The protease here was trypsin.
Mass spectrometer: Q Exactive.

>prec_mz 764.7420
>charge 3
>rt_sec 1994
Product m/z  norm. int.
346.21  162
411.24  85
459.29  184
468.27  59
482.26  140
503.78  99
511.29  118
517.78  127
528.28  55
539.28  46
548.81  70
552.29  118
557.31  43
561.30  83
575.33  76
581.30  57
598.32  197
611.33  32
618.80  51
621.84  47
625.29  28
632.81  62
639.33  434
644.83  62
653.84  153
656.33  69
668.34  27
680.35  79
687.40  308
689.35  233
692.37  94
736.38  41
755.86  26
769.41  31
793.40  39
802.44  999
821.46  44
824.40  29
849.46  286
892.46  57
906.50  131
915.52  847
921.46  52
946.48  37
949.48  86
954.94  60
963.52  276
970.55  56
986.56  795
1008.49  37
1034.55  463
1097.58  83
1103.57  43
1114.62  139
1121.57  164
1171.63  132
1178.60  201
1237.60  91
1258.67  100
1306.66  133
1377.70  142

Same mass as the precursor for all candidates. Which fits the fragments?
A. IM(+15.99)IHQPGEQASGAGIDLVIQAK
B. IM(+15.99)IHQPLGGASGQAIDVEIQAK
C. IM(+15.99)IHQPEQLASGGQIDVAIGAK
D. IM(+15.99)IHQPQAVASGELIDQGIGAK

Answer: B, IM(+15.99)IHQPLGGASGQAIDVEIQAK.

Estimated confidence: confident
Assigned peaks:
346.21	y_3
459.29	y_4
687.40	y_6
802.44	y_7
915.52	y_8
986.56	y_9
1114.62	y_10
1171.63	y_11
1258.67	y_12
639.33	b_5
736.38	b_6
849.46	b_7
906.50	b_8
963.52	b_9
482.26	b_9^2
1034.55	b_10
517.78	b_10^2
1121.57	b_11
561.30	b_11^2
1178.60	b_12
1306.66	b_13
653.84	b_13^2
1377.70	b_14
689.35	b_14^2
1097.58	y_10-NH3
548.81	y_10-H2O^2
575.33	b_5-CH4SO
946.48	b_9-NH3
970.55	b_10-CH4SO
1103.57	b_11-H2O
552.29	b_11-H2O^2
644.83	b_13-H2O^2
680.35	b_14-H2O^2
611.33	a_5